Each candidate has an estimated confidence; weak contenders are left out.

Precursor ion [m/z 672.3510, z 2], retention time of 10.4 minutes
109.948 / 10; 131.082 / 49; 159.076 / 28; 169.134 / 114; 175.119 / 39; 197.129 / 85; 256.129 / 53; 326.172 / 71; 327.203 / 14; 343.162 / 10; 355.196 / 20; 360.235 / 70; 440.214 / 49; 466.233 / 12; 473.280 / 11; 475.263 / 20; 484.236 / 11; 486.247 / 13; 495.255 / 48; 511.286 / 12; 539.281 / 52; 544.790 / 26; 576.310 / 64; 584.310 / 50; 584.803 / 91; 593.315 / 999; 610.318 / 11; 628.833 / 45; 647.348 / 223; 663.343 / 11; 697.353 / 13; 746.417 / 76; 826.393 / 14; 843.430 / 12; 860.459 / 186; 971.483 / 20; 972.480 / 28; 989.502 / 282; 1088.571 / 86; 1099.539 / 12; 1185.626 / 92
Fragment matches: 175.119 is y1 +R | 360.235 is y3 +GK | 475.263 is y4 +D | 576.310 is y5 +T | 647.348 is y6 +A | 746.417 is y7 +V | 860.459 is y8 +N | 989.502 is y9 +E | 495.255 is y9(2+) | 1088.571 is y10 +V | 544.790 is y10(2+) | 1185.626 is y11 +P | 593.315 is y11(2+) | 628.833 is y12(2+) +A | 159.076 is b2 +SA | 256.129 is b3 +P | 355.196 is b4 +V | 484.236 is b5 +E | 697.353 is b7 +NV | 843.430 is y8-17 | 971.483 is y9-18 | 972.480 is y9-17 | 486.247 is y9-18(2+) | 584.310 is y11-18(2+) | 584.803 is y11-17(2+) | 466.233 is b5-18 | 131.082 is a2 | 327.203 is a4 | 663.343 is parent-18(2+) | 169.134 is int PV-28 | 197.129 is int PV | 326.172 is int PVE | 343.162 is int VEN | 440.214 is int PVEN | 539.281 is int PVENV | 610.318 is int PVENVA
Sequences that fit:
1. SAPVENVATDGKR: 99%
Calculated monoisotopic mass: 1342.6841 Da; Matched intensity: 98%; Cleavages seen: 11 of 12; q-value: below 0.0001; Species: Cellulophaga lytica; Observed mass: 1342.687 Da; Residues the ladder does not order: G11-K12

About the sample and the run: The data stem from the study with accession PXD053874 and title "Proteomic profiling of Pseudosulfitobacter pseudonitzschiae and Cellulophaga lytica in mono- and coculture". The study covers Cellulophaga lytica and Pseudosulfitobacter pseudonitzschiae. For digestion, trypsin was used. Spectra from Orbitrap Exploris 480, fragmentation method HCD.